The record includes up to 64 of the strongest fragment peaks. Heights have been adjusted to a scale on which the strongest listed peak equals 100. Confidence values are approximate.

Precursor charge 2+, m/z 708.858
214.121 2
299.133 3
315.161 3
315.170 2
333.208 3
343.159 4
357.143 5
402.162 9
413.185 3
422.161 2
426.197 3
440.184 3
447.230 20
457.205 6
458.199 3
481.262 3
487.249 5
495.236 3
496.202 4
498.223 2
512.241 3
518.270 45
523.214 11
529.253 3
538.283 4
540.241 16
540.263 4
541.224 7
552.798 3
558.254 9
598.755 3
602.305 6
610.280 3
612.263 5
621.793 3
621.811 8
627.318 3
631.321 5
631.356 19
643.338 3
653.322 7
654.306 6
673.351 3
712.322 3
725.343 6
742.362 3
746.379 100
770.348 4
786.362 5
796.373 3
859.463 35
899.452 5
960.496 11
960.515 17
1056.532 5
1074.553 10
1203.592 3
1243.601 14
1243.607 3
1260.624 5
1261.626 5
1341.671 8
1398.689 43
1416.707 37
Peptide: GVGENTIDIANASR
Conf.: confident
Alternatives: nothing close
Elemental formula: C57H97N19O23 | Monoisotopic mass: 1415.7005 Da | Species: Brucella abortus | Residues the ladder does not order: G1-V2, N11-R14
Annotated peaks: 447.23 is y(4), 518.27 is y(5), 631.36 is y(6), 746.38 is y(7), 859.46 is y(8), 960.52 is y(9), 1074.55 is y(10), 1203.59 is y(11), 602.31 is y(11)(2+), 1260.62 is y(12), 214.12 is b(3), 343.16 is b(4), 457.21 is b(5), 558.25 is b(6), 786.36 is b(8), 899.45 is b(9), 1056.53 is y(10)-H2O, 1243.60 is y(12)-NH3, 621.81 is y(12)-H2O(2+), 1341.67 is y(13)-H2O, 440.18 is b(5)-NH3, 540.24 is b(6)-H2O, 541.22 is b(6)-NH3, 653.32 is b(7)-H2O, 654.31 is b(7)-NH3, 315.17 is a(4), 1416.71 is p, 402.16 is int. GENT, 1261.63 is y(12) M+1

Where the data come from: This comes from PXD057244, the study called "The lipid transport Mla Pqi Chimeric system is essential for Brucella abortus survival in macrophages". The sample was taken from Brucella abortus. The sample: material: cell lysate; extract: Strep-tag affinity pull-down of MpcA (MagStrep XT beads). The enzyme used for digestion was trypsin. Instrument used: timsTOF Pro.